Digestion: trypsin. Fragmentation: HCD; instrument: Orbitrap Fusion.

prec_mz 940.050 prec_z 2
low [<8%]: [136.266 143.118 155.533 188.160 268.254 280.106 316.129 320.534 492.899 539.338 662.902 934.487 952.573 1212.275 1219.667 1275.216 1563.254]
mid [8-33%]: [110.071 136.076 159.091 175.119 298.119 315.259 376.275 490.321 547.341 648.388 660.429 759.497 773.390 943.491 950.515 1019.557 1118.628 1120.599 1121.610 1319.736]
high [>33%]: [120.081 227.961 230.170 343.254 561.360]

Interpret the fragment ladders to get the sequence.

Precursor m/z 940.050 at 2+ works out to 1878.085 Da neutral mass.

y ions: C-terminus first, starting mass water plus a proton (19.018):
y1 376.275: +357.257 = K(+229.16)
y3 547.341: +171.066 = possibly G + N
y4 648.388: +101.047 = T
y ion 1019.557: +371.169 = a gap (residues unknown)
y ion 1120.599: +101.042 = T
y ion 1219.667: +99.068 = V
The last y ion falls 659.43 short of MH+, which corresponds to a gap (residues unknown)

From the N-terminus, the b series, with one proton (1.007) as its origin:
b1 343.254: +342.247 = L/I with the terminal +229.16
b2 490.321: +147.067 = F
b3 561.360: +71.039 = A
b4 660.429: +99.069 = V
b5 759.497: +99.068 = V
b ion 1118.628: +359.131 = a gap (residues unknown)

Given the precursor mass, the b ion at 1118.628 and the y ion at 1019.557 break bonds that are 258.09 apart: possibly E + E
Given the precursor mass, the b ion at 1118.628 and the y ion at 648.388 break bonds that are 113.08 apart: L/I

Combined: (+229.16)-LFAVVT<gap 258.09>LT<gap 171.066>K(+229.16). These steps give only the mass of each gap. Read L as L or I.

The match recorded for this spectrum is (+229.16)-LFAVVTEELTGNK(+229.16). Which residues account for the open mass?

EE weighs 258.085, for the gap of 258.09.
GN weighs 171.064, for the gap of 171.066.
Peptide mass: 1878.087 Da (calculated).

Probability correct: 99%
Peak identities:
376.275	y1
547.341	y3
648.388	y4
1019.557	y7
1120.599	y8
1219.667	y9
343.254	b1
490.321	b2
561.360	b3
660.429	b4
759.497	b5
1118.628	b8
315.259	a1
120.081	Imm-F
230.170	tag ion
1121.610	y8 13C